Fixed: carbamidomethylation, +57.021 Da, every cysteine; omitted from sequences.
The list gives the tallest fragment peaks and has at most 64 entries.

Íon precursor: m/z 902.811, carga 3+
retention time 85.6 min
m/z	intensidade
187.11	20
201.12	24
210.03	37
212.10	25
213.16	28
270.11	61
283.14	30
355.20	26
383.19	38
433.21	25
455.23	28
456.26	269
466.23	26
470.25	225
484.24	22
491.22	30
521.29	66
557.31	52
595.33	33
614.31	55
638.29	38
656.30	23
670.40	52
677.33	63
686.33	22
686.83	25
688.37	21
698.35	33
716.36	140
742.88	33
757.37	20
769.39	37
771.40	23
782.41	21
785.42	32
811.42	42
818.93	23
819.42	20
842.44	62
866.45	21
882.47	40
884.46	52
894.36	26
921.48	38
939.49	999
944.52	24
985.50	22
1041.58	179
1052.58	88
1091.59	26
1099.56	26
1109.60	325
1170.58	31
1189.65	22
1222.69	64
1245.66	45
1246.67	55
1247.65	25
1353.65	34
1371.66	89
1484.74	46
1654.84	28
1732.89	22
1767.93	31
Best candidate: VLGPDSFPATGQGSGLLGLPGDLTPPSR - 0.99
Elemental formula: C120H192N32O39; Calculated mass: 2705.4024 Da; Cleavages seen: 15 of 27; Precursor neutral mass: 2705.411 Da; Residues whose order the peaks leave open: V1-L2, G3-F7, P8-A9, G11-Q12, G13-G15, P25-R28
Ion assignments:
  213.16 b2
  270.11 int(GPD)
  383.19 int(LGPD)
  455.23 int(PATGQ)
  456.26 y4
  470.25 y9^2
  484.24 int(PGDLT)
  557.31 y5
  670.40 y6
  688.37 a7
  698.35 b7-H2O
  716.36 b7
  785.42 y7
  842.44 y8
  866.45 b9-H2O
  884.46 b9
  921.48 y9-H2O
  939.49 y9
  985.50 b10
  1052.58 y10
  1091.59 y11-H2O
  1109.60 y11
  1170.58 b12
  1222.69 y12
  1353.65 b15-H2O
  1371.66 b15
  1484.74 b16
  1654.84 b18
  1767.93 b19

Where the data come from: Peptides were produced with trypsin as the protease. Spectra were recorded on Q Exactive using HCD fragmentation.